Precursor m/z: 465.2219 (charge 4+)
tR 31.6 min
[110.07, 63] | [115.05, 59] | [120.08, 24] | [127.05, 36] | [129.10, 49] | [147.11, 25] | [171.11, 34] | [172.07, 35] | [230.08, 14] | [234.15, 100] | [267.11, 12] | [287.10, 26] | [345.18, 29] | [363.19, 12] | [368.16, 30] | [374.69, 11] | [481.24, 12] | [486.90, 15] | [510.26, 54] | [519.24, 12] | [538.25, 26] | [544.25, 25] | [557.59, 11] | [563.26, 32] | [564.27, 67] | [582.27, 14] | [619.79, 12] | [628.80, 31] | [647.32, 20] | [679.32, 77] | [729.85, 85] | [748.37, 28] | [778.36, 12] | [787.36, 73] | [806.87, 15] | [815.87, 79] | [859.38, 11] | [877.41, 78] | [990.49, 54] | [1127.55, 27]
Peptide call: IGGGDTTEHIQ(+0.98)THFESK [toss-up]; LGGGDTTEHIQ(+0.98)THFESK [toss-up]
Matched peaks, assuming the first:
110.07,immonium H
115.05,GG internal
120.08,immonium F
129.10,y1-H2O
147.11,y1
171.11,b2
172.07,GGG internal
230.08,GGD internal
234.15,y2
267.11,EH internal
287.10,GGGD internal
345.18,y3-H2O
363.19,y3
368.16,TEH internal
374.69,y6(2+)
486.90,y12(3+)
510.26,y4
544.25,y14(3+)
563.26,y15(3+)
564.27,y9(2+)
582.27,y16(3+)
619.79,y10-H2O(2+)
628.80,y10(2+)
647.32,y5
679.32,y11(2+)
729.85,y12(2+)
748.37,y6
778.36,y13-H2O(2+)
787.36,y13(2+)
806.87,y14-H2O(2+)
815.87,y14(2+)
877.41,y7
990.49,y8
1127.55,y9

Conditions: The biological material was derived from Homo sapiens. The peptides result from digestion with trypsin. Frag. method: HCD.